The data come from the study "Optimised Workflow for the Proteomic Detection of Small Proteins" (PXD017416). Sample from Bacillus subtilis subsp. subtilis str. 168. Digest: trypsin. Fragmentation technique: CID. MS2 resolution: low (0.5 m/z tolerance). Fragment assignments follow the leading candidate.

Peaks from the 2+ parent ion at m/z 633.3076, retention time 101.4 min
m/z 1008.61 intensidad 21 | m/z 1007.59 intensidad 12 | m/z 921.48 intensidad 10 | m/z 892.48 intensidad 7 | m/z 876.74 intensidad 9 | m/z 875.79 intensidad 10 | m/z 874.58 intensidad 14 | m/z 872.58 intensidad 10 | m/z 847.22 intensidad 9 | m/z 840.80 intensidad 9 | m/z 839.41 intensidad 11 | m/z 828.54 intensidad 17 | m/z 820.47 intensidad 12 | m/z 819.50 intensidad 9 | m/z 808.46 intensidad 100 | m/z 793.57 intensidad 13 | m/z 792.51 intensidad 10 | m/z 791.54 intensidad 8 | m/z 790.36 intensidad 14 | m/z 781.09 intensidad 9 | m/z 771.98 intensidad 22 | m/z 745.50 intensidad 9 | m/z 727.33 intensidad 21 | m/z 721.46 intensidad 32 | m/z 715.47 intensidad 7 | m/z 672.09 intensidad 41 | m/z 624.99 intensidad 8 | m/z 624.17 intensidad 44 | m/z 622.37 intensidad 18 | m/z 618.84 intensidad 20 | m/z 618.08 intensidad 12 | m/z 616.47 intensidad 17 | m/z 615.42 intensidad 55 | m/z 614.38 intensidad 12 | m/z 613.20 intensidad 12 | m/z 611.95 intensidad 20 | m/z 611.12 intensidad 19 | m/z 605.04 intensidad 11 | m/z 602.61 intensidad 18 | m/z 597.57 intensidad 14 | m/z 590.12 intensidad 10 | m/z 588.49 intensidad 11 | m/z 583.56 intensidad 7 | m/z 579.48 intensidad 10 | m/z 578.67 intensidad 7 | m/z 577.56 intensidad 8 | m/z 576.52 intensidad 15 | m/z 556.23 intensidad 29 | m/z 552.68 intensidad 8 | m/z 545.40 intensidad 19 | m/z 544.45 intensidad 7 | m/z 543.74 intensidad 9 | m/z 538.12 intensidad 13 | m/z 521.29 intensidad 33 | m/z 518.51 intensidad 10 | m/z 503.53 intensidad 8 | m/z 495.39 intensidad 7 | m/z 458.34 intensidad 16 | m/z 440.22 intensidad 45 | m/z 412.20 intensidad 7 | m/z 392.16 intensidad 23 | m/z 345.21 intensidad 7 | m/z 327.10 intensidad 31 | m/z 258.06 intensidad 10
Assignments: 258.06 (b2); 345.21 (b3); 392.16 (y3); 440.22 (b4-H2O); 458.34 (b4); 521.29 (y4); 545.40 (b5); 624.17 (parent-H2O^2+); 721.46 (y6); 745.50 (b7); 808.46 (y7); 874.58 (b8); 921.48 (y8); 1008.61 (y9)
ID: (carb)-DVSISSLENMK
Confidence in the match: strong
Modified residues: carbamylation on the N-terminus | Chemical formula: C51H88N14O21S | Calculated mass: 1264.5969 Da | Matched intensity: 36% | Bonds covered: 6 of 10 | Organism: Bacillus subtilis | Precursor neutral mass: 1264.601 Da | Stretches of unproven order: D1-V2, S6-L7, N9-K11